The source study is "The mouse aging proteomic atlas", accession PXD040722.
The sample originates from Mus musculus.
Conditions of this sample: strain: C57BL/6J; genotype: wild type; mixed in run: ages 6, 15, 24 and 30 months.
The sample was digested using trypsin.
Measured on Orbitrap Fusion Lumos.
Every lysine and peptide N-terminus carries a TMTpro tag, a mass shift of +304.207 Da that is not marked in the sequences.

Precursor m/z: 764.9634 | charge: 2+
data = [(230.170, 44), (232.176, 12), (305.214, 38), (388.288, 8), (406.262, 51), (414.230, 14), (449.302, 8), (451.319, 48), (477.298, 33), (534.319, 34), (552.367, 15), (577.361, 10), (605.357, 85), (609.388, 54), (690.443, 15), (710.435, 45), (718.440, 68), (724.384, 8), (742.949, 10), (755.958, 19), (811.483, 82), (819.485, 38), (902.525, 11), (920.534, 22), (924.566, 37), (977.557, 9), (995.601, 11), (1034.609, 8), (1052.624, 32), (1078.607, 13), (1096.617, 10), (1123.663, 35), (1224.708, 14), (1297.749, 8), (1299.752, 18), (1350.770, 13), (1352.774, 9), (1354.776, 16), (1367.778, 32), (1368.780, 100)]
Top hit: TAGAITTGTK
Chance of being right: 0.99
Chemical formula: C54[13C]14H119N13[15N]4O21
Calculated mass: 1527.9118 Da
Share of listed intensity explained: 72%
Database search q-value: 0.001
Observed mass: 1527.912 Da
Cleavage: one end was not made by the enzyme
Order not fixed by the main ion series: none
Identified fragments:
cleaved tag	305.214
b1	406.262
a2	449.302
y1	451.319
b2	477.298
b3	534.319
y2	552.367
a4	577.361
b4	605.357
y3	609.388
a5	690.443
y4	710.435
b5	718.440
precursor-H2O++	755.958
y5	811.483
b6	819.485
b7-H2O	902.525
b7	920.534
y6	924.566
b8	977.557
y7	995.601
y8-H2O	1034.609
y8	1052.624
b9	1078.607
y9	1123.663